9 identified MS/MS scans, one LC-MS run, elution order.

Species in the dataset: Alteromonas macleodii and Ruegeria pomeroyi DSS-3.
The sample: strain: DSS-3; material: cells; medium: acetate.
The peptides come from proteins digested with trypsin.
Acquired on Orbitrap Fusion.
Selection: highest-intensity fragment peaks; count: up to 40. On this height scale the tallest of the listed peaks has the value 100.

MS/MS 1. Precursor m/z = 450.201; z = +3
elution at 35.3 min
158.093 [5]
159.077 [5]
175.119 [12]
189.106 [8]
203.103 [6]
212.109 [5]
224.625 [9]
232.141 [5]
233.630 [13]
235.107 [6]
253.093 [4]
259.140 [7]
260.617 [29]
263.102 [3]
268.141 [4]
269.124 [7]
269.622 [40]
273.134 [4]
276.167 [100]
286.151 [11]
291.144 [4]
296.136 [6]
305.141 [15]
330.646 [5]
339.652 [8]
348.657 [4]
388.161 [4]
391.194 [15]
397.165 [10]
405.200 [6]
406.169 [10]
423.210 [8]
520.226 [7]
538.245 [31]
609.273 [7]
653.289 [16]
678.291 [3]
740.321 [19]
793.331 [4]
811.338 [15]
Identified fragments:
  175.12 y1+ +R
  276.17 y2+ +T
  391.19 y3+ +D
  653.29 y5+ +DF
  740.32 y6+ +S
  286.15 b2+ +ER
  423.21 b3+ +H
  212.11 b3++
  269.62 b4++ +D
  609.27 b5+ +A
  305.14 b5++
  348.66 b6++ +S
  811.34 b7+ +D
  406.17 b7++
  158.09 y1-NH3+
  259.14 y2-NH3+
  268.14 b2-H2O+
  269.12 b2-NH3+
  405.20 b3-H2O+
  203.10 b3-H2O++
  520.23 b4-H2O+
  260.62 b4-H2O++
  296.14 b5-H2O++
  678.29 b6-H2O+
  339.65 b6-H2O++
  397.17 b7-H2O++
  159.08 internal AS
  235.11 internal DF-CO
  253.09 internal HD
  263.10 internal DF
Peptide: ERHDASDFDTR
P(correct): 99%
Not ruled out: -
Molecular formula: C54H81N19O22 | Monoisotopic mass: 1347.5804 Da | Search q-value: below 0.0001 | Taxon: Ruegeria pomeroyi

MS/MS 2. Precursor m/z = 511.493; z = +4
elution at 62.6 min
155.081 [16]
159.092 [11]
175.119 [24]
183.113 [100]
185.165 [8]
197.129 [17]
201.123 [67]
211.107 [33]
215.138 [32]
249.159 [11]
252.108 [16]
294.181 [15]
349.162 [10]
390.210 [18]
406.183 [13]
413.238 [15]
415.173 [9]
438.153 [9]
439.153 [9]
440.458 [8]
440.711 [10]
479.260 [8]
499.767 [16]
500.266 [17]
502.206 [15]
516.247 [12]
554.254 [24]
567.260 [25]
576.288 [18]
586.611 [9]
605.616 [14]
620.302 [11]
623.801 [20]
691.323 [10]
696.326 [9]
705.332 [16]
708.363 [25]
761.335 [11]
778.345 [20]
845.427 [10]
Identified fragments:
  294.18 y2+ +FK
  479.26 y4+ +AN
  708.36 y6+ +TQ
  845.43 y7+ +H
  567.26 y10++ +GC[+57.0215]A
  623.80 y11++ +L
  705.33 y12++ +Y
  516.25 y13+++ +H
  554.25 y15+++ +GG
  586.61 y16+++ +P
  605.62 y17+++ +G
  390.21 y3-H2O+
  696.33 y12-H2O++
  211.11 b2-H2O+
  201.12 a2+
  252.11 internal GGH
  349.16 internal PGGH
  415.17 internal GGHY
Peptide: EVGPGGHYLGC[+57.0215]AHTQANFK
P(correct): 99%
Not ruled out: -
Molecular formula: C89H131N27O27S | Monoisotopic mass: 2041.9428 Da | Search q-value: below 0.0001 | Taxon: Ruegeria pomeroyi

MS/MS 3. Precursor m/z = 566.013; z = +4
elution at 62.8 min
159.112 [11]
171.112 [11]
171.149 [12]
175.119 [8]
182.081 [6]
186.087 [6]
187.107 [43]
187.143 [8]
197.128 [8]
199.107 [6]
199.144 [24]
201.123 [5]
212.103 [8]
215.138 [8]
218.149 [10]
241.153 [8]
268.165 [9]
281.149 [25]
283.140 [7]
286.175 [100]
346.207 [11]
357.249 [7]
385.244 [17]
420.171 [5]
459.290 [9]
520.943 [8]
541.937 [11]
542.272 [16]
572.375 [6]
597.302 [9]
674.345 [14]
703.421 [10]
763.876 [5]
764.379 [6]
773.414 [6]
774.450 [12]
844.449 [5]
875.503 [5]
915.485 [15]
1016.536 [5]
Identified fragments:
  218.15 y2+ +AK
  346.21 y4+ +GA
  459.29 y5+ +L
  572.38 y6+ +L
  703.42 y7+ +M
  774.45 y8+ +A
  875.50 y9+ +T
  199.11 b2+ +TP
  201.12 y2-NH3+
  171.11 a2+
Peptide: TPNAMHAC[+57.0215]GHDGHTAMLLGAAK
P(correct): 90%
Not ruled out: -
Molecular formula: C93H149N31O29S3 | Monoisotopic mass: 2260.0300 Da | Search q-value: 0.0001 | Taxon: Ruegeria pomeroyi

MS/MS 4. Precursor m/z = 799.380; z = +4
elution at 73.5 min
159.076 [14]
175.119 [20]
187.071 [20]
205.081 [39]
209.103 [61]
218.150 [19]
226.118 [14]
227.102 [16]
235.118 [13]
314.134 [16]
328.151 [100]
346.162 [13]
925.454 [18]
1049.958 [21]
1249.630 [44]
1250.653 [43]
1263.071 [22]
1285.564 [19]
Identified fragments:
  218.15 y2+ +AK
  925.45 y9+
  1249.63 y12+ +PQV
  1049.96 y19++
  1263.07 y23++
  209.10 b2+ +HA
  346.16 b3+ +H
  328.15 b3-H2O+
  159.08 internal AS
  226.12 internal PQ
  227.10 internal PE
  235.12 internal HP
  314.13 internal PES
Peptide: HAHPVKPESIAGC[+57.0215]TYC[+57.0215]HPQVASVGYTEAK
P(correct): 90%
Not ruled out: -
Molecular formula: C139H212N40O43S2 | Monoisotopic mass: 3193.5073 Da | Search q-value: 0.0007 | Taxon: Ruegeria pomeroyi

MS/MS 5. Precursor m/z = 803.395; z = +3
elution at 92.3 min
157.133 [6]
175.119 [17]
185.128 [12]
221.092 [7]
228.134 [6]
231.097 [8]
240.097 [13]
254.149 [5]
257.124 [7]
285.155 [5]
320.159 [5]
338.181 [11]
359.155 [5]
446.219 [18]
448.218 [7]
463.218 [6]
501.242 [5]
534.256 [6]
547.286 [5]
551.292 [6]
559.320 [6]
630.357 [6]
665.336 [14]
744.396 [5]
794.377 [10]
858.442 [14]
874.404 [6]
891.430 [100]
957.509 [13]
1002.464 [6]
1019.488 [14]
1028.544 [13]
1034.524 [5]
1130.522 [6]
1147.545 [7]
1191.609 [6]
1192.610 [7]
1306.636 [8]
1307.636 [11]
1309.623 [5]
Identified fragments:
  175.12 y1+ +R
  338.18 y2+ +Y
  551.29 y4+ +NV
  665.34 y5+ +N
  794.38 y6+ +E
  891.43 y7+ +P
  446.22 y7++
  1019.49 y8+ +Q
  1147.55 y9+ +Q
  221.09 b2+ +YG
  320.16 b3+ +V
  448.22 b4+ +Q
  547.29 b5+ +V
  874.40 y7-NH3+
  1002.46 y8-NH3+
  501.24 y8-H2O++
  1130.52 y9-NH3+
  228.13 internal VQ
  231.10 internal TE
  257.12 internal QQ
  285.16 internal GVQ
  359.16 internal TEQ
Peptide: YGVQVNSLGLTEQQPENNVYR
P(correct): 99%
Not ruled out: -
Molecular formula: C104H162N30O36 | Monoisotopic mass: 2407.1768 Da | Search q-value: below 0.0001 | Taxon: Ruegeria pomeroyi
Probably mixed in: LAIDYAVNNAGIVDR [z=2] - b2+ 185.13, y5+ 559.32, y6+ 630.36, y7+ 744.40, y8+ 858.44, y9+ 957.51, y10+ 1028.54, y11+ 1191.61, y12+ 1306.64

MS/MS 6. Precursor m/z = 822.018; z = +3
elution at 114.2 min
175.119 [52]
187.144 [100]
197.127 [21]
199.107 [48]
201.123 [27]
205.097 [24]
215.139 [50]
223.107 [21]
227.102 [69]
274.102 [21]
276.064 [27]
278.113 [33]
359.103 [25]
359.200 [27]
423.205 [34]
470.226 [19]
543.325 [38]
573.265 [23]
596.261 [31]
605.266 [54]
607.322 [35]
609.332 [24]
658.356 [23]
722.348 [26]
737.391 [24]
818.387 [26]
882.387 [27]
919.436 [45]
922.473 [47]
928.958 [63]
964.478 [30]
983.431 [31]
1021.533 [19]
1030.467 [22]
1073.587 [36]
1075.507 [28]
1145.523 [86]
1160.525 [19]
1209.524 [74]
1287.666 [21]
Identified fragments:
  175.12 y1+ +R
  423.21 y3+ +TM[+15.9949]
  607.32 y5+ +AL
  722.35 y6+ +D
  882.39 y7+ +C[+57.0215]
  983.43 y8+ +T
  1209.52 y10+ +PE
  605.27 y10++
  215.14 b2+ +TL
  543.33 y5-CH4SO+
  658.36 y6-CH4SO+
  818.39 y7-CH4SO+
  919.44 y8-CH4SO+
  1145.52 y10-CH4SO+
  573.27 y10-CH4SO++
  596.26 y10-H2O++
  197.13 b2-H2O+
  470.23 b5-H2O+
  187.14 a2+
  274.10 internal SAD
Peptide: TLSADLMC[+57.0215]DTFPETC[+57.0215]DALTM[+15.9949]R
P(correct): 90%
Not ruled out: -
Molecular formula: C100H162N26O38S4 | Monoisotopic mass: 2463.0426 Da | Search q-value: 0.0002 | Taxon: Ruegeria pomeroyi

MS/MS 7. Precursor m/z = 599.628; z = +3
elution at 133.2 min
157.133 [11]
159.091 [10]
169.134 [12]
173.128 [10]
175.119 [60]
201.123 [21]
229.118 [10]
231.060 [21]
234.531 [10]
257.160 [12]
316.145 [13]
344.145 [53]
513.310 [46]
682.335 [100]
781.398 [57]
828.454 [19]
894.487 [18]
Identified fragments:
  175.12 y1+ +R
  682.34 y5+
  781.40 y6+ +V
  894.49 y7+ +L
  231.06 b2+ +DD
  344.15 b3+ +L
  316.15 a3+
  201.12 internal DL-CO
  229.12 internal DL
Peptide: DDLLTGGC[+57.0215]ALVSC[+57.0215]FIR
P(correct): 90%
Not ruled out: -
Molecular formula: C76H125N21O25S2 | Monoisotopic mass: 1795.8597 Da | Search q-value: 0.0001 | Taxon: Ruegeria pomeroyi

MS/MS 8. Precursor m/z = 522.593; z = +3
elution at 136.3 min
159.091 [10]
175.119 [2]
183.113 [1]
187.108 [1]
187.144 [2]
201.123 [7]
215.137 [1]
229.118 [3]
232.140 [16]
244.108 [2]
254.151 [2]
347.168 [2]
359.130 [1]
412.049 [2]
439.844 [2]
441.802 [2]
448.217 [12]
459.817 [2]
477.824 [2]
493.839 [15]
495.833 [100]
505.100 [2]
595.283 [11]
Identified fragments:
  175.12 y1+ +R
  232.14 y2+ +G
  347.17 y3+ +D
  448.22 y4+ +T
  595.28 y5+ +F
  254.15 b3-H2O+
  159.09 W immonium
Peptide: GTLDILDGWFTDGR
P(correct): 90%
Not ruled out: -
Molecular formula: C70H104N18O23 | Monoisotopic mass: 1564.7522 Da | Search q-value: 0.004 | Taxon: Ruegeria pomeroyi

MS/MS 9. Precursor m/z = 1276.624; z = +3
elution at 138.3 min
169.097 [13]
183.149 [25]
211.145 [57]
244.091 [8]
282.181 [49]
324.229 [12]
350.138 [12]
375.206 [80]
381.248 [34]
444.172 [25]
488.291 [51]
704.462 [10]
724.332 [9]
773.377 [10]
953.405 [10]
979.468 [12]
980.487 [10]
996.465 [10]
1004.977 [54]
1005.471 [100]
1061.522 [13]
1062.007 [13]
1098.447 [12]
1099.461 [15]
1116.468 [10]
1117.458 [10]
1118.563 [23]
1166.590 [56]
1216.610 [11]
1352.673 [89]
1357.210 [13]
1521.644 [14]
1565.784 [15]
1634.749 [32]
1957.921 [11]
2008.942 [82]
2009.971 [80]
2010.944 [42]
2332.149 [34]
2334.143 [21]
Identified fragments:
  375.21 y3+ +PMK
  488.29 y4+ +L
  1005.47 y8+
  1118.56 y9+ +L
  1352.67 y11+ +PH
  1565.78 y14+ +AAA
  2008.94 y19+
  1004.98 y19++
  1061.52 y20++ +L
  2332.15 y22+ +PL
  1166.59 y22++
  350.14 b3+ +YDA
  724.33 b7+
  953.41 b10+ +GGD
  1116.47 b11+ +Y
  2334.14 b24+
  996.47 y19-NH3++
  1098.45 b11-H2O+
  169.10 internal PA
  183.15 internal PL-CO
  211.15 internal PL
  282.18 internal PAI
  324.23 internal PLL
  381.25 internal PAIV
  444.17 internal PSGSD
Peptide: YDAGLGFGGDYPAIVPLLPSGSDAAAPHLTWDDLPMK
P(correct): 90%
Not ruled out: -
Molecular formula: C176H259N41O53S | Monoisotopic mass: 3826.8553 Da | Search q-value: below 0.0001 | Taxon: Ruegeria pomeroyi